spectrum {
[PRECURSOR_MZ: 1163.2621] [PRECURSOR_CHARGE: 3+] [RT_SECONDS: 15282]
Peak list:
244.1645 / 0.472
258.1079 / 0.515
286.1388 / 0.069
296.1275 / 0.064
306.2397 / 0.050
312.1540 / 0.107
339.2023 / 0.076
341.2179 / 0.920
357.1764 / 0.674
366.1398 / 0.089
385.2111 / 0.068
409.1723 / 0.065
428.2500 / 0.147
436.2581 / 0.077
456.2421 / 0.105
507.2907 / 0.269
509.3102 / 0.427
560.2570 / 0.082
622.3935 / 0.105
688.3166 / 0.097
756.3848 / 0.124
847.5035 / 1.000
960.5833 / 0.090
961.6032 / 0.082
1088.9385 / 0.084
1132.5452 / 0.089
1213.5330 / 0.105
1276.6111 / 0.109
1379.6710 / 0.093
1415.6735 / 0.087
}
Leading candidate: GEVVPPAM[Oxidation]YQFSQYVC[Carbamidomethyl]QQTGLQIPQLPAPPK
Chance of being right: 0.90
Matched intensity: 56%
Protein match: MICOS complex subunit MIC13 (MICOS13, Q5XKP0)
Position in protein: 45-75
Taxon: Homo sapiens
Observed mass: 3486.764 Da
Order not shown by the fragments: G1-V3, P5-Q22, P24-Q25, P27-A28, P30-K31
Fragment matches: 244.1645: y2+; 286.1388: b3+; 339.2023: int QIP; 341.2179: y3+; 385.2111: b4+; 436.2581: int PQLP; 507.2907: int PQLPA; 509.3102: y5+; 622.3935: y6+; 847.5035: y8+; 960.5833: y9+

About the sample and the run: The sample under study is from Homo sapiens. The sample: material: colon mucosa biopsy; clinical group: rheumatoid arthritis, gastrointestinal healthy; method: label-free LC-MS/MS, Q Exactive Plus, positive DDA. The fragments were produced by HCD.